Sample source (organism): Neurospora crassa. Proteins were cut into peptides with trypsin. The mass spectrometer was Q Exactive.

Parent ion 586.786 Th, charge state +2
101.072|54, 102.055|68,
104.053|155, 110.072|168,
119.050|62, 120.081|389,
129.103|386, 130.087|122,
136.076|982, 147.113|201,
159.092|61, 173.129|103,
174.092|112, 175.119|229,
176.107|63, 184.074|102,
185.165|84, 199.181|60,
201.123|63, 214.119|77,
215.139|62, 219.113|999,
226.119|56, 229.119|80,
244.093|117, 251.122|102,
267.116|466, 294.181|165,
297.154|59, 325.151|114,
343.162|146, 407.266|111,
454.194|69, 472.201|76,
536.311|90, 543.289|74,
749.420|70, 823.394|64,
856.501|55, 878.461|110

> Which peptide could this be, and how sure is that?
YMENVELFK [confident]

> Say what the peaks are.
imm. E = 102.055 | imm. M = 104.053 | imm. F = 120.081 | y1-H2O = 129.103 | y1-NH3 = 130.087 | imm. Y = 136.076 | y1 = 147.113 | internal VE-CO = 201.123 | internal NV = 214.119 | internal VE = 229.119 | internal EN = 244.093 | a2 = 267.116 | y2 = 294.181 | internal ENV-H2O = 325.151 | internal ENV = 343.162 | y3 = 407.266 | internal ENVE = 472.201 | y4 = 536.311 | y6 = 749.420 | y7 = 878.461

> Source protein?
Carbamoyl phosphate synthase arginine-specific small chain (arg-2, P22572), residues 410 to 418.

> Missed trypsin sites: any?
No.

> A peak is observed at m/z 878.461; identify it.
For m/z 878.461, the assignment is y7: the last 7 residues (ENVELFK), charge 1+.